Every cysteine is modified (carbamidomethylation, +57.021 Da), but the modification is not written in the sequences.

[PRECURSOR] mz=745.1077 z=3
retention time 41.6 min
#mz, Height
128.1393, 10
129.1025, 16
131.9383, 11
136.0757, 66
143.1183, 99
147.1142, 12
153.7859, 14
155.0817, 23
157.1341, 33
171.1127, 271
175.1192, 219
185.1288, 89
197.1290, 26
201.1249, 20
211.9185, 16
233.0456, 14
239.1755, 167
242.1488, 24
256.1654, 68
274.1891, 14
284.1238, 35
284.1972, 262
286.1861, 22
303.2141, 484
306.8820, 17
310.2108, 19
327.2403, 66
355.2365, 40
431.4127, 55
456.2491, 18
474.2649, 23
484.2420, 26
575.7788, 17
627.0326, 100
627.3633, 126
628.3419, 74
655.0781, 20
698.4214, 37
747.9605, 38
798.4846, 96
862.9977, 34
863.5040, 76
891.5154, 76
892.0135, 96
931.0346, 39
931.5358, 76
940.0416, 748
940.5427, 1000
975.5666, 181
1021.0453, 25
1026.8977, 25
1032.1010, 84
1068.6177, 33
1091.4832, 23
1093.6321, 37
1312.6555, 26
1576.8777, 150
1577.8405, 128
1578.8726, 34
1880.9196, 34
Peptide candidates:
1. VALAPGETVIGRGPLLGITDKR	strong, 90%
Error: +2.6 ppm
From protein: Aprataxin and PNK-like factor (APLF, Q8IW19)
Residues: 16-37
Neutral mass: 2232.301 Da
Residues whose order the peaks leave open: V1-A2, I10-D20
Interpreted peaks: 175.1192 [y1 +R] | 303.2141 [y2 +K] | 698.4214 [y13^2+] | 747.9605 [y14^2+ +V] | 798.4846 [y15^2+ +T] | 862.9977 [y16^2+ +E] | 891.5154 [y17^2+ +G] | 940.0416 [y18^2+ +P] | 975.5666 [y19^2+ +A] | 1032.1010 [y20^2+ +L] | 171.1127 [b2 +VA] | 284.1972 [b3 +L] | 355.2365 [b4 +A] | 286.1861 [y2-NH3] | 931.0346 [y18-H2O^2+] | 931.5358 [y18-NH3^2+] | 143.1183 [a2] | 327.2403 [a4] | 155.0817 [int. PG] | 157.1341 [int. AL-CO] | 185.1288 [int. AL] | 201.1249 [int. TV] | 256.1654 [int. ALA] | 284.1238 [int. PGE] | 484.2420 [int. PGETV] | 892.0135 [y17^2+ isotope] | 940.5427 [y18^2+ isotope]

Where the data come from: In terms of species, the sample is from Homo sapiens. The enzyme used for digestion was trypsin. Which fragmentation method? HCD.